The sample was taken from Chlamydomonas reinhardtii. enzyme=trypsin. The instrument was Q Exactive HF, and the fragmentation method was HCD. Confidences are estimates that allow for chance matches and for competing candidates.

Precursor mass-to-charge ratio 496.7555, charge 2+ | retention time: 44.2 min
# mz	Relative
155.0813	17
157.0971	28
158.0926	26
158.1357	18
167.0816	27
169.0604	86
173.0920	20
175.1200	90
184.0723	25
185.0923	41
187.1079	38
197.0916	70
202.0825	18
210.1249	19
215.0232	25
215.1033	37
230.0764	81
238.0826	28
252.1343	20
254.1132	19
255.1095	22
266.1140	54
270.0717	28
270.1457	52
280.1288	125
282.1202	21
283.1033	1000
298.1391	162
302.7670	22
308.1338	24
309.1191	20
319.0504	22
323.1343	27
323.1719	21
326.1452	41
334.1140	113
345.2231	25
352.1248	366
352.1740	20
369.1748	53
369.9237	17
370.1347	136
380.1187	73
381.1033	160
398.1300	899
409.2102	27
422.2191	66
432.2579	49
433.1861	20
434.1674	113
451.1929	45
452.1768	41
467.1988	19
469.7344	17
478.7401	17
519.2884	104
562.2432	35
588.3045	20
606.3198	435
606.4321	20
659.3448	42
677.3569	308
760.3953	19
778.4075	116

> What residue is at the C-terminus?
Arginine (R).

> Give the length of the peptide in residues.
10 residues in total.

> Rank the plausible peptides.
[Acetyl]-ATTASSSGLR (prob. 0.99)

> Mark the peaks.
| m/z | ion |
|---|---|
| 158.0926 | y1-NH3 |
| 175.1200 | y1 |
| 187.1079 | a2 |
| 197.0916 | b2-H2O |
| 215.1033 | b2 |
| 298.1391 | b3-H2O |
| 345.2231 | y3 |
| 369.1748 | b4-H2O |
| 432.2579 | y4 |
| 519.2884 | y5 |
| 588.3045 | y6-H2O |
| 606.3198 | y6 |
| 659.3448 | y7-H2O |
| 677.3569 | y7 |
| 760.3953 | y8-H2O |
| 778.4075 | y8 |

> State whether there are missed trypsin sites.
Zero.